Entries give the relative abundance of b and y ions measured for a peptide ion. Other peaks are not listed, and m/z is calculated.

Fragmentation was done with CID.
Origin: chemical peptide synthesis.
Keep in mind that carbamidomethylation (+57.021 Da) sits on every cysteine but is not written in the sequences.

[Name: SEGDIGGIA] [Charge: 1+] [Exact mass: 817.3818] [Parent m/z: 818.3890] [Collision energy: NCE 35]
# Peak m/z,relative abundance [%],annotation
389.130,2,b4
430.266,2,y5
502.214,16,b5
559.236,6,b6
602.314,4,y7
616.257,13,b7
729.341,100,b8
//

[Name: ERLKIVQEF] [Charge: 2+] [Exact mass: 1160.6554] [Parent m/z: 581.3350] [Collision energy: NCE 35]
# Peak m/z,relative abundance [%],annotation
166.086,6,y1
286.151,11,b2
295.129,11,y2
370.245,6,b6++
399.235,11,b3
423.187,17,y3
434.274,19,b7++
498.795,81,b8++
516.814,85,y8++
522.256,15,y4
527.330,36,b4
635.340,4,y5
640.414,49,b5
739.482,100,b6
763.435,4,y6
867.541,64,b7
876.519,11,y7
996.584,4,b8
//

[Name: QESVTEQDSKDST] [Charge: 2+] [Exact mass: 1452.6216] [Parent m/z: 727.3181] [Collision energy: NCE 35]
# Peak m/z,relative abundance [%],annotation
258.108,10,b2
345.140,3,b3
450.219,10,y4
537.251,45,y5
545.257,7,b5
555.251,3,y10++
566.759,7,b10++
598.768,7,y11++
624.273,31,b11++
652.278,45,y6
667.789,100,b12++
674.299,10,b6
780.337,31,y7
802.358,10,b7
909.380,41,y8
917.385,21,b8
1004.417,7,b9
1010.427,83,y9
1109.496,7,y10
1132.512,24,b10
1196.528,34,y11
1247.539,7,b11
//

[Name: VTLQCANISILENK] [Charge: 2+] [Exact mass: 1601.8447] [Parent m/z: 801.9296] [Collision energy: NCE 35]
# Peak m/z,relative abundance [%],annotation
261.156,13,y2
390.198,29,y3
442.266,10,b4
503.282,80,y4
602.297,11,b5
616.366,14,y5
645.330,24,y11++
673.334,7,b6
701.872,63,y12++
703.398,100,y6
752.395,8,y13++
787.377,10,b7
816.483,24,y7
900.461,43,b8
930.525,32,y8
987.493,11,b9
1001.563,40,y9
1100.577,24,b10
1161.593,72,y10
1213.661,24,b11
1289.652,14,y11
1342.703,17,b12
1402.736,3,y12
1456.746,7,b13
//

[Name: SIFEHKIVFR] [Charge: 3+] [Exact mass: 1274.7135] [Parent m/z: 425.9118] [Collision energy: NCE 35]
# Peak m/z,relative abundance [%],annotation
201.123,5,b2
331.721,1,y5++
400.250,5,y6++
464.772,2,y7++
534.340,2,y4
538.306,100,y8++
594.848,1,y9++
//

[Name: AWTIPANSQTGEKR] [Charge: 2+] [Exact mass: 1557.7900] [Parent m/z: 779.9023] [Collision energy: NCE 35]
# Peak m/z,relative abundance [%],annotation
258.124,5,b2
303.214,4,y2
359.171,13,b3
472.255,2,b4
489.278,1,y4
544.278,38,y10++
590.326,3,y5
600.820,10,y11++
651.344,11,y12++
718.384,2,y6
744.384,2,y13++
805.416,3,y7
919.459,3,y8
990.496,4,y9
1070.526,5,b10
1087.549,100,y10
1200.633,4,y11
1256.591,1,b12
1301.681,2,y12
//

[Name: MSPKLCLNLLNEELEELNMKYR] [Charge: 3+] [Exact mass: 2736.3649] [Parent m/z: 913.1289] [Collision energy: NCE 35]
# Peak m/z,relative abundance [%],annotation
338.182,2,y2
412.726,1,y6++
466.277,2,y3
477.247,1,y7++
557.312,3,b5
597.318,3,y4
598.311,3,y9++
662.832,3,y10++
707.365,1,b12++
711.361,7,y5
717.342,2,b6
727.353,2,y11++
771.886,1,b13++
784.375,5,y12++
824.445,6,y6
828.428,2,b14++
830.426,1,b7
840.917,100,y13++
892.950,1,b15++
897.459,4,y14++
953.487,7,y7
954.480,10,y15++
957.471,1,b16++
1011.022,8,y16++
1014.013,2,b17++
1057.553,2,b9
1071.035,4,b18++
1082.530,10,y8
1091.038,26,y17++
1136.555,1,b19++
1147.580,31,y18++
1170.637,2,b10
1195.614,4,y9
1211.627,5,y19++
1260.153,6,y20++
1303.669,2,y21++
1324.657,3,y10
1453.699,1,y11
1567.742,2,y12
//

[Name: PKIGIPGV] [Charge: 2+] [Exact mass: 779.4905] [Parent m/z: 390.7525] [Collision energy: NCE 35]
# Peak m/z,relative abundance [%],annotation
175.108,3,y2
226.155,16,b2
272.160,100,y3
303.702,3,b6++
332.213,9,b7++
339.239,2,b3
342.226,6,y7++
385.245,3,y4
396.261,2,b4
442.266,1,y5
509.345,42,b5
555.350,6,y6
606.397,1,b6
683.445,2,y7
//

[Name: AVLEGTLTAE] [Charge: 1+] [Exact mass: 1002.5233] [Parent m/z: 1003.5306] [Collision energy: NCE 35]
# Peak m/z,relative abundance [%],annotation
413.239,4,b4
433.229,4,y4
470.261,4,b5
571.309,13,b6
591.298,12,y6
684.393,46,b7
720.341,17,y7
785.440,50,b8
833.425,25,y8
856.477,100,b9
//

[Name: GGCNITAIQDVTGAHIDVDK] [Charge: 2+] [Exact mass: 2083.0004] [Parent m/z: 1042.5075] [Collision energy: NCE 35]
# Peak m/z,relative abundance [%],annotation
361.208,9,y3
389.124,4,b4
476.235,25,y4
502.208,14,b5
585.293,9,y11++
589.319,16,y5
603.255,7,b6
674.293,16,b7
705.865,4,y13++
726.378,45,y6
741.383,5,y14++
748.352,4,b15++
787.377,30,b8
791.907,9,y15++
797.415,16,y7
804.894,4,b16++
848.449,11,y16++
854.437,64,y8
862.407,4,b17++
905.471,16,y17++
911.941,9,b18++
915.435,14,b9
955.484,73,y9
969.455,32,b19++
985.486,16,y18++
1013.997,18,y19++
1030.462,14,b10
1054.553,32,y10
1129.531,23,b11
1169.580,73,y11
1230.578,23,b12
1287.600,4,b13
1297.638,80,y12
1358.637,11,b14
1410.722,100,y13
1481.759,70,y14
1495.696,21,b15
1582.807,95,y15
1608.780,43,b16
1695.891,4,y16
1723.807,23,b17
1822.875,14,b18
1937.902,7,b19
//

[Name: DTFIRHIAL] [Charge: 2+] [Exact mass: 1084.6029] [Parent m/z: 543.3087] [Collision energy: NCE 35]
# Peak m/z,relative abundance [%],annotation
203.139,4,y2
217.082,2,b2
227.145,1,y4++
316.223,3,y3
364.150,3,b3
385.701,19,b6++
435.271,15,y7++
442.243,59,b7++
453.282,3,y4
477.761,100,b8++
485.795,26,y8++
609.383,13,y5
633.336,5,b5
722.467,10,y6
770.394,32,b6
869.536,5,y7
883.478,9,b7
//

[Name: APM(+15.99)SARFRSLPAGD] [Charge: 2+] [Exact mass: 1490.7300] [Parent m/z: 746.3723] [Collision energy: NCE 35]
# Peak m/z,relative abundance [%],annotation
359.156,28,y4
467.240,8,b8++
472.240,9,y5
474.202,3,b5
509.775,3,y9++
510.756,11,b9++
545.294,8,y10++
559.272,19,y6
567.298,42,b10++
588.810,14,y11++
615.824,11,b11++
630.303,22,b6
651.343,12,b12++
662.327,16,y12++
679.854,47,b13++
710.854,16,y13++
715.373,100,y7
777.371,2,b7
862.442,14,y8
933.472,6,b8
1018.543,3,y9
1020.504,2,b9
1133.588,2,b10
1176.612,2,y11
1230.641,3,b11
//

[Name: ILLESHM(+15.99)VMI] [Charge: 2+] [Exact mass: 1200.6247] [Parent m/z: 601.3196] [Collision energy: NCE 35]
# Peak m/z,relative abundance [%],annotation
227.175,8,b2
263.142,21,y2
340.259,4,b3
420.718,3,b7++
469.302,6,b4
470.252,74,b8++
488.236,16,y8++
509.246,2,y4
535.772,100,b9++
544.778,12,y9++
556.334,5,b5
646.305,2,y5
693.393,2,b6
733.337,6,y6
840.428,3,b7
862.380,8,y7
939.497,70,b8
975.464,18,y8
1070.537,23,b9
1088.548,2,y9
//